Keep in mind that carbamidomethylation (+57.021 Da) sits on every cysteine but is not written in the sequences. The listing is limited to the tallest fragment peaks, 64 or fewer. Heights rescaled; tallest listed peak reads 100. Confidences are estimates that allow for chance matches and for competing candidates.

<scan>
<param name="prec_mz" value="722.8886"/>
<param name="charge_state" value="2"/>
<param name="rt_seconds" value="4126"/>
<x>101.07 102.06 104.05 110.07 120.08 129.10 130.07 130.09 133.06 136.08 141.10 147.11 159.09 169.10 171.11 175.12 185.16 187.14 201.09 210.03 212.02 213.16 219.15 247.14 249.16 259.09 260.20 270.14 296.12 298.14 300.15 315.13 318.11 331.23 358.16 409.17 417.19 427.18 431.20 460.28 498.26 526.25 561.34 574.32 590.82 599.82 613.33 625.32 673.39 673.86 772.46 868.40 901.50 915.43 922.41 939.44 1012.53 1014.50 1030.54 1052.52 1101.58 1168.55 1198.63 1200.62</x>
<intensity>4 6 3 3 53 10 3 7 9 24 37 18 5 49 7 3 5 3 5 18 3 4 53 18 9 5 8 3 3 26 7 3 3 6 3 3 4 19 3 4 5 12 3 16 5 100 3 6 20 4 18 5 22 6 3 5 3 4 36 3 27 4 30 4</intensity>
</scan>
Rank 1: VFPAEEVVNEAIK
Estimated confidence: almost certain
Alternatives: nothing close
Chemical formula: C66H105N15O21 | Bond coverage: 11 of 12 | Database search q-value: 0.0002 | Protein match: enoyl-CoA hydratase (PLOB_00043426, A0ABN8PKG0) | Position in protein: 216-228 | Taxon: Porites lobata | Order not shown by the fragments: V1-F2
Peak labels: 147.11: y1 | 260.20: y2 | 331.23: y3 | 460.28: y4 | 574.32: y5 | 673.39: y6 | 772.46: y7 | 901.50: y8 | 1030.54: y9 | 1101.58: y10 | 1198.63: y11 | 599.82: y11^2 | 247.14: b2 | 129.10: y1-18 | 130.09: y1-17 | 1012.53: y9-18 | 590.82: y11-18^2 | 1168.55: b11-17 | 219.15: a2 | 141.10: internal PA-28 | 169.10: internal PA | 201.09: internal AE | 259.09: internal EE | 298.14: internal PAE | 315.13: internal NEA | 358.16: internal EEV | 427.18: internal PAEE | 526.25: internal PAEEV | 625.32: internal PAEEVV | 102.06: immonium E | 120.08: immonium F

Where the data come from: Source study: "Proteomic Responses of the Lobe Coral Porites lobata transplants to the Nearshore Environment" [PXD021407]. Sample species: Porites lobata. Recorded for this sample: material: coral fragment; extract: host S9 post-mitochondrial protein fraction, tryptic digest. The proteins underwent trypsin digestion. Instrument used: Q Exactive. Fragmentation used: HCD.